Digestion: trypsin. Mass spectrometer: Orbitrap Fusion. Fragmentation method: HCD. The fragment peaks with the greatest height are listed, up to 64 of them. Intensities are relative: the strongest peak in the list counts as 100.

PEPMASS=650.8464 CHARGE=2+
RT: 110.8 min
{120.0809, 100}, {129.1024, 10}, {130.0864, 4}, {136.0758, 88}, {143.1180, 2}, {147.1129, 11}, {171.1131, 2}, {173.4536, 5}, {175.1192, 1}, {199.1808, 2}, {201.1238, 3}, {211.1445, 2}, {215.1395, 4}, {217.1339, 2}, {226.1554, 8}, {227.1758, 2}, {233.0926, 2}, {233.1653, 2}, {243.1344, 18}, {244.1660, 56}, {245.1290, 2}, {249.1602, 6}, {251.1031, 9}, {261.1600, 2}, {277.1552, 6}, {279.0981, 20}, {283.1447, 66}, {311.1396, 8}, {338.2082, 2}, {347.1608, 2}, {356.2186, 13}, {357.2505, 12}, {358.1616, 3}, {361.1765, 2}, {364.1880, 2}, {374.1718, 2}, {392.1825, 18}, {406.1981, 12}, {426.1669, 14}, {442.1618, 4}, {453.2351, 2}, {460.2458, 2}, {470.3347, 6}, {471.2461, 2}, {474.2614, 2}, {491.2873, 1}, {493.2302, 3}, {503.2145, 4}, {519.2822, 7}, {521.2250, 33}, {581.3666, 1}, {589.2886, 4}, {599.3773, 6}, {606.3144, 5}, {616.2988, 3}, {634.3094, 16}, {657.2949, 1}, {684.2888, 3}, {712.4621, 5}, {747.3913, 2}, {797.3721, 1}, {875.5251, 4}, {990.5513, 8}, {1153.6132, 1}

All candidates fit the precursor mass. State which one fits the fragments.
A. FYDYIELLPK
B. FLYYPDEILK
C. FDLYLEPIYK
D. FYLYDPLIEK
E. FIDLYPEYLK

Choose A, FYDYIELLPK.

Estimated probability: 0.99
Peak assignments: 120.08 -> imm F, 129.10 -> y1-H2O, 130.09 -> y1-NH3, 136.08 -> imm Y, 147.11 -> y1, 199.18 -> int LL-CO, 211.14 -> int LP, 215.14 -> int IE-CO, 226.16 -> y2-H2O, 227.18 -> int LL, 243.13 -> int IE, 244.17 -> y2, 249.16 -> int YI-CO, 251.10 -> int YD-CO, 277.16 -> int YI, 279.10 -> int YD, 283.14 -> a2, 311.14 -> b2, 338.21 -> int IEL-H2O, 356.22 -> int IEL, 357.25 -> y3, 392.18 -> int DYI, 406.20 -> int YIE, 426.17 -> b3, 442.16 -> int YDY, 470.33 -> y4, 519.28 -> int YIEL, 521.23 -> int DYIE, 581.37 -> y5-H2O, 599.38 -> y5, 712.46 -> y6, 875.53 -> y7, 990.55 -> y8, 1153.61 -> y9